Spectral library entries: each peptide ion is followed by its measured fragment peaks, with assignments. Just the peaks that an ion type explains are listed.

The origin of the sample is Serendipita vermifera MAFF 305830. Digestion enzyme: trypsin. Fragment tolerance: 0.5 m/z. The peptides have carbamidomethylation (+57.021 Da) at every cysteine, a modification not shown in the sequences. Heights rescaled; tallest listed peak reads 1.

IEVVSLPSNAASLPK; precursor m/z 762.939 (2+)
342.32 (0.052) b3
423.36 (0.118) b4-H2O
441.46 (0.069) b4
444.43 (0.039) y4
613.48 (0.042) a6
623.32 (0.224) b6-H2O
641.36 (0.305) b6
642.36 (0.101) b6 isotope
884.43 (1.000) y9
885.46 (0.315) y9 isotope
997.62 (0.084) y10
1084.57 (0.240) y11
1085.75 (0.057) y11 isotope
1183.54 (0.062) y12
1282.89 (0.069) y13
Probability correct: 0.99